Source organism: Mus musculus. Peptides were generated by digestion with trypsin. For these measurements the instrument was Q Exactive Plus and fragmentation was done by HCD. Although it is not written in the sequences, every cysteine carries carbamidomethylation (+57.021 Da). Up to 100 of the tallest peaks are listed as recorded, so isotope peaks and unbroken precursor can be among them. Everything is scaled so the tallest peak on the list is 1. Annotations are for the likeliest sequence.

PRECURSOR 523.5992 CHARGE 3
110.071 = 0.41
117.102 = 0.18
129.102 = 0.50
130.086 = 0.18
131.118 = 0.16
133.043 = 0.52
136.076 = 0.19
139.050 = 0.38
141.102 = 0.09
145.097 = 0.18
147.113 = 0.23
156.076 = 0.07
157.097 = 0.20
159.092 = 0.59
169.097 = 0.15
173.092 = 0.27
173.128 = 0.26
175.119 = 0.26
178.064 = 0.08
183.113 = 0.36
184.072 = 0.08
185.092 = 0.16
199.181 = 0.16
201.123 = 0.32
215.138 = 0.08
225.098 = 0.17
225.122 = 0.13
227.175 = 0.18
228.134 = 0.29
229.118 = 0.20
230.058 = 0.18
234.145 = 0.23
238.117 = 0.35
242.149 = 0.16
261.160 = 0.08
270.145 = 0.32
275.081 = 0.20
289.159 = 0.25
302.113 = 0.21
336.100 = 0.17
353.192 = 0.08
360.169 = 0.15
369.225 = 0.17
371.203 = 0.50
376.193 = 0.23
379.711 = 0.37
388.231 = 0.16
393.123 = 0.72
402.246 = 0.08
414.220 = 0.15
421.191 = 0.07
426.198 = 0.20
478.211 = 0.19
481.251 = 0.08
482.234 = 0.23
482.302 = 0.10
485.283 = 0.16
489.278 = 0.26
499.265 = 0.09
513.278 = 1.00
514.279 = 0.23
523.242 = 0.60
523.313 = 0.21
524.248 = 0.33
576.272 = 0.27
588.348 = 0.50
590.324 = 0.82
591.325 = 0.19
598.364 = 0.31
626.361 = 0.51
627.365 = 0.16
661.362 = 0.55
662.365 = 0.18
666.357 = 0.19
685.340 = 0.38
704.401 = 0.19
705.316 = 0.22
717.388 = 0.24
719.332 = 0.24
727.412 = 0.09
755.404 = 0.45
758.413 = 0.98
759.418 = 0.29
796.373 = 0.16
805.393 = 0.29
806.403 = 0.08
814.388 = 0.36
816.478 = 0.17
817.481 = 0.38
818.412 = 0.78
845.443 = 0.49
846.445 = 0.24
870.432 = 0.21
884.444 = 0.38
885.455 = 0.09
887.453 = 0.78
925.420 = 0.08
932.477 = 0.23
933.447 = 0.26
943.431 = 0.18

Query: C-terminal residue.
That is lysine (K).

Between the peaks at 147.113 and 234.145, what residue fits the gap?
Measured gap 87.032 versus residue mass 87.032: a match to serine (S).

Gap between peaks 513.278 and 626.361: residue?
They sit 113.083 apart, and that matches leucine or isoleucine (L/I) (residue mass 113.084).

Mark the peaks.
110.071 is immonium H, 129.102 is y1-H2O, 130.086 is y1-NH3, 147.113 is y1, 159.092 is immonium W, 234.145 is y2, 353.192 is y3-H2O, 371.203 is y3, 481.251 is y4-H2O, 482.234 is y4-NH3, 485.283 is a4, 499.265 is y4, 513.278 is b4, 514.279 is b4 iso1, 598.364 is a5, 626.361 is b5, 627.365 is b5 iso1, 685.340 is y5, 727.412 is a6, 755.404 is b6, 796.373 is y6-H2O, 814.388 is y6, 884.444 is b7, 925.420 is y7-H2O, 943.431 is y7

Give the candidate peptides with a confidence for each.
* VREQLEEWQHSK	99%

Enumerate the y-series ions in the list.
y1, y2, y3, y4, y5, y6 and y7.

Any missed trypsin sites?
Yes; the enzyme missed 1, after R2.